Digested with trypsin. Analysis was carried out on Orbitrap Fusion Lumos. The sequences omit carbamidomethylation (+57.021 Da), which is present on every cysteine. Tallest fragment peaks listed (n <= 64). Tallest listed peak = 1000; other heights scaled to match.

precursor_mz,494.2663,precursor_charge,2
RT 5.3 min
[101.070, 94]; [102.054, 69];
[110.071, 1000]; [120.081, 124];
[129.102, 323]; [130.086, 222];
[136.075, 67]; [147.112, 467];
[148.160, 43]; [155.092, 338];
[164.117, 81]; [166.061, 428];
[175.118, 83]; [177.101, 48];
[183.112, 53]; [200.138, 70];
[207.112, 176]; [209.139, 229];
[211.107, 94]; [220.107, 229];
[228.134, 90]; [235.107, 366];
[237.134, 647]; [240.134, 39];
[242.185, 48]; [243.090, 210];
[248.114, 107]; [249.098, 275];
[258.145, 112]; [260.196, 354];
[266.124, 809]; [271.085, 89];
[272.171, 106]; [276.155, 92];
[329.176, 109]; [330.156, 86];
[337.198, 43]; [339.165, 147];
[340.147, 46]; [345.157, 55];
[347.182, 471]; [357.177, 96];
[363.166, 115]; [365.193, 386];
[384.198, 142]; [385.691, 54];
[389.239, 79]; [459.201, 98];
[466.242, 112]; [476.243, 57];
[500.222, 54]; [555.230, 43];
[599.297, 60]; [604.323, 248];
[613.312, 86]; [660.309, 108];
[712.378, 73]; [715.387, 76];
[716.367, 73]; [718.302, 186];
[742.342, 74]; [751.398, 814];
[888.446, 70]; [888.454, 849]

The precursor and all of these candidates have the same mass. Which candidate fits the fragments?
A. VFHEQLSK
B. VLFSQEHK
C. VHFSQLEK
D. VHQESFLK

Option C. Ion types: b and y; matched: 4 for A, 2 for B, 10 for C and 6 for D.

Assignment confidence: very high, 99%
Peak assignments: 101.07 is Imm-Q | 102.05 is Imm-E | 110.07 is Imm-H | 120.08 is Imm-F | 129.10 is y1-H2O | 130.09 is y1-NH3 | 147.11 is y1 | 207.11 is internal-FS-CO | 209.14 is a2 | 235.11 is internal-FS | 237.13 is b2 | 258.15 is y2-H2O | 276.16 is y2 | 345.16 is internal-FSQ-H2O | 363.17 is internal-FSQ | 384.20 is b3 | 389.24 is y3 | 500.22 is internal-HFSQ | 599.30 is b5 | 604.32 is y5 | 712.38 is b6 | 751.40 is y6 | 888.45 is y7